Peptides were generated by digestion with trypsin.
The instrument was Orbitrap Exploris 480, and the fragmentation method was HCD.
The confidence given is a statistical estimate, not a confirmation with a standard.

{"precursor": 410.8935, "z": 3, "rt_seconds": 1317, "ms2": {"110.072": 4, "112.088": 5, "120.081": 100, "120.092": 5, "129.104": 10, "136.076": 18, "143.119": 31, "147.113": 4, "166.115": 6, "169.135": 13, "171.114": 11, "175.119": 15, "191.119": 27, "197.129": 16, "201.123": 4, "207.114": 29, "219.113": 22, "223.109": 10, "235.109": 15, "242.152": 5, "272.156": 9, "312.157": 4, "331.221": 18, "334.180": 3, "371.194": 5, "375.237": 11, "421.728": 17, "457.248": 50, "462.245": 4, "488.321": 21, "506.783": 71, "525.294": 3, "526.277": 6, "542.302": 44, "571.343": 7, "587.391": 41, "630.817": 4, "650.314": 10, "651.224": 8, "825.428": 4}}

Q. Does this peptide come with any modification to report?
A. Nope.

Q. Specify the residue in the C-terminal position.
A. Arginine, symbol R.

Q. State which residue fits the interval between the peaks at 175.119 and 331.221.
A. Taking the difference yields 156.102, in agreement with arginine (R), residue mass 156.101.

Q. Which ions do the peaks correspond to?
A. 175.119: y1 | 331.221: y2 | 166.115: y2 2+ | 272.156: y4 2+ | 421.728: y7 2+ | 457.248: y8 2+ | 506.783: y9 2+ | 542.302: y10 2+ | 219.113: b2 | 525.294: y4-H2O | 526.277: y4-NH3 | 825.428: y7-NH3 | 191.119: a2 | 143.119: internal AV-CO | 171.114: internal AV | 242.152: internal AVA | 371.194: internal AGLE | 112.088: immonium R-NH3 | 120.081: immonium F

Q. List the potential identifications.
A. {"FAVAGLEPDRR": "very high, 99%"}

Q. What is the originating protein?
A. Fumarate hydratase class II (fumC, A0A4P6HMF4, Solidesulfovibrio carbinolicus), residues 385 to 395.

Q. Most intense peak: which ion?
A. The annotation at m/z 120.081 is immonium F, which stands for the immonium ion of phenylalanine.

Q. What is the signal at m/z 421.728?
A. The ion observed at m/z 421.728 is y7 2+. It represents the last 7 residues (GLEPDRR), charge 2+.

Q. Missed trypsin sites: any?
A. It contains 1, located after R10.